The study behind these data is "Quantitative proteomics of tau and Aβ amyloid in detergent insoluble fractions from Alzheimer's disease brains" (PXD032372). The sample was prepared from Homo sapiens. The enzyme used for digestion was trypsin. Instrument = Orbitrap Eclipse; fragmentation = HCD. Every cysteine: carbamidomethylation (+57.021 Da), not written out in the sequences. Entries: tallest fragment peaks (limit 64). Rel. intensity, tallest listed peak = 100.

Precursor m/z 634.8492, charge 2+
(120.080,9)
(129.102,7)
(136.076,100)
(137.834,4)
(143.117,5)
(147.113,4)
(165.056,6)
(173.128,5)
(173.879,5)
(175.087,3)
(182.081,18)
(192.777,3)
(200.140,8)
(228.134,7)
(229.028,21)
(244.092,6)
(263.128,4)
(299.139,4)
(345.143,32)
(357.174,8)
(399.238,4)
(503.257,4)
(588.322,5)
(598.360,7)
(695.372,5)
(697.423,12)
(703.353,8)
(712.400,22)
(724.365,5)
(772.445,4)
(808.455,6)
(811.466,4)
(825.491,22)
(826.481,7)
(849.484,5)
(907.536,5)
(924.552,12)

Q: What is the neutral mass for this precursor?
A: Mass (neutral) 1267.684 Da, computed as (m/z − 1.00728) × 2.

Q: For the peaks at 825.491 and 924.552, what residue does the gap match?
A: The residue mass of valine (V) is 99.068, which matches the gap of 99.061.

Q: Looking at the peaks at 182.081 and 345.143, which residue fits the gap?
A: The gap comes to 163.062. The residue that fits is tyrosine (Y), residue mass 163.063.

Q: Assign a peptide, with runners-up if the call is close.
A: NLKLENLVYY, probability 99%

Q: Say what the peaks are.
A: 136.08 is immonium Y; 182.08 is y1; 200.14 is a2; 228.13 is b2; 244.09 is int. EN; 345.14 is y2; 357.17 is int. LEN; 598.36 is b5; 695.37 is b6-NH3; 712.40 is b6; 808.46 is b7-NH3; 825.49 is b7; 907.54 is b8-NH3; 924.55 is b8

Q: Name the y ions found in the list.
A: y1 and y2.

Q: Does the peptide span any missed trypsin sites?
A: 1, C-terminal to K3.

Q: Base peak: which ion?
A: m/z 136.076 is immonium Y: the immonium ion of tyrosine.

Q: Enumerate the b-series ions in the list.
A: b2, b5, b6, b7 and b8.